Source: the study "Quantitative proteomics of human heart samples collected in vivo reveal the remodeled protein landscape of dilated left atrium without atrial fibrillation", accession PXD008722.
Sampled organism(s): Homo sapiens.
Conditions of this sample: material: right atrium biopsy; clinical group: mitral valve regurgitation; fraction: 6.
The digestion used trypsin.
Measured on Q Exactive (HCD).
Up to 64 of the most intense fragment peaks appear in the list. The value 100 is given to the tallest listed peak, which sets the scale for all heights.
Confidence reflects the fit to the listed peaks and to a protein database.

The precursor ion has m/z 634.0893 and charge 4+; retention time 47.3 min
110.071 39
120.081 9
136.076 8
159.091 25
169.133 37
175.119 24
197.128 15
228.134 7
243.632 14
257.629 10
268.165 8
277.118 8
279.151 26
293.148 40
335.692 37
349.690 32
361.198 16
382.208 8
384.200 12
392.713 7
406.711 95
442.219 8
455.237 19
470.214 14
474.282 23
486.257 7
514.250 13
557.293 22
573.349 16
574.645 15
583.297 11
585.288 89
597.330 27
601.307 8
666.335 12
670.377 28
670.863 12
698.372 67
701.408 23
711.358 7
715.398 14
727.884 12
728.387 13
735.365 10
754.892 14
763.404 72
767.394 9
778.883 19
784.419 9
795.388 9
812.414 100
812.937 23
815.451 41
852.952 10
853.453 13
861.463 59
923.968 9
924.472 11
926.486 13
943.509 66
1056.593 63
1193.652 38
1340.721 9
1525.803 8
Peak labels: 812.414 = b7 | 406.711 = b7 2+ | 585.288 = b5 | 763.404 = y13 2+ | 698.372 = b6 | 943.509 = y8 | 1056.593 = y9 | 861.463 = y15 2+ | 815.451 = y7 | 293.148 = b5 2+ | 110.071 = immonium H | 1193.652 = y10 | 169.133 = internal PV-CO | 349.690 = b6 2+ | 670.377 = a6 | 597.330 = y10 2+ | 159.091 = immonium W | 175.119 = y1 | 812.937 = y14 2+ | 474.282 = y3 | 701.408 = y6 | 557.293 = a5 | 455.237 = b8 2+ | 361.198 = y2 | 573.349 = y4 | 197.128 = internal PV | 574.645 = y15 3+ | 754.892 = y13-NH3 2+ | 470.214 = internal ANFH | 853.453 = y15-NH3 2+ isotope | 514.250 = b4 | 926.486 = y8-NH3 | 728.387 = y19 3+ | 666.335 = internal PVANFH | 727.884 = y12 2+ | 670.863 = y11 2+ | 852.952 = y15-NH3 2+ | 257.629 = b4 2+ | 120.081 = immonium F | 784.419 = a7 | 1340.721 = y11 | 795.388 = b7-NH3 | 136.076 = immonium Y | 382.208 = internal NPVA | 268.165 = internal PVA | 1525.803 = y13 | 486.257 = a4 | 228.134 = internal LN
Putative IDs:
#1 HRGYALNPVANFHLQNGAVLWR (near certain)
Modifications: none; Elemental formula: C116H173N37O28; Theoretical neutral mass: 2532.3251 Da; Precursor mass error: +1.2 ppm; Matched intensity: 86%; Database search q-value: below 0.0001; Organism: Homo sapiens; Measured neutral mass: 2532.328 Da